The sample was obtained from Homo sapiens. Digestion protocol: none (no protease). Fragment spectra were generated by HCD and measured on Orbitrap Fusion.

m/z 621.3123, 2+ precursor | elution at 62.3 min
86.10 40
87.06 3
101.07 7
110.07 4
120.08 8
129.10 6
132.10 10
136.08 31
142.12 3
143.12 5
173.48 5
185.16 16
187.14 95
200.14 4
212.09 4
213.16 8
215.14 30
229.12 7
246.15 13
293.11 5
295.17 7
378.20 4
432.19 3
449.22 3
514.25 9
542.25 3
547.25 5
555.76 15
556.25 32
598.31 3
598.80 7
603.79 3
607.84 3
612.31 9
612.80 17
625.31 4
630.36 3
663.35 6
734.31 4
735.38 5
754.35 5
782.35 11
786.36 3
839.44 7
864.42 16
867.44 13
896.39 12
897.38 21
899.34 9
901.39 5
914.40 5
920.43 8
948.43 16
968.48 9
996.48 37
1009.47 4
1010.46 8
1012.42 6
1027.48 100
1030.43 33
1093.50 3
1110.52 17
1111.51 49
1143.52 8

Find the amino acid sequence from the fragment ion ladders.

The precursor m/z of 621.3123 at charge 2+ translates to a neutral mass of 1240.610 Da.

y ladder, starting at 19.018 for water plus a proton, read from the C-terminus:
y1 132.10: +113.08 = L/I
y2 246.15: +114.05 = N
y(n) 735.38: +489.23 = an unresolved gap
y(n) 864.42: +129.04 = E
y(n) 1027.48: +163.06 = Y
MH+ - last y ion: 214.14 = a gap that may be L/I + T (this step gives no order)

b series, read from the N-terminus, beginning at a proton (1.007):
b2 215.14: +214.13 = a gap that may be L/I + T (this step gives no order)
b3 378.20: +163.06 = Y
b5 663.35: +285.15 = a gap that may be E + R, or V + W (this step gives no order)
b7 867.44: +204.09 = a gap that may be F + G (this step gives no order)
b8 996.48: +129.04 = E
b9 1110.52: +114.04 = N
Last b ion to MH+ minus water: 113.09 = L/I

The complement of y 735.38 lies 156.11 from b 663.35: R

These steps get as far as (214.13 Da)YER(204.09 Da)ENL, leaving the gaps open. L = Leu or Ile.

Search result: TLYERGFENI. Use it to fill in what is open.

214.13: TL, 214.132 by calculation
204.09: GF, 204.090 by calculation
Total: 1240.609 Da calculated, 1240.610 Da from the precursor.

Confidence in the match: firm, 99%
Interpreted peaks:
1027.48: y8
187.14: a2
86.10: imm L/I
996.48: b8
136.08: imm Y
215.14: b2
612.80: parent-17^2
1110.52: b9
864.42: y7
555.76: b9^2
246.15: y2
867.44: b7
132.10: y1
612.31: parent-18^2
968.48: a8
514.25: y8^2
1010.46: y8-17
120.08: imm F
839.44: a7
229.12: y2-17
663.35: b5
735.38: y6
293.11: internal YE
547.25: b9-17^2
1009.47: y8-18
378.20: b3
87.06: imm N
1093.50: b9-17
449.22: internal YER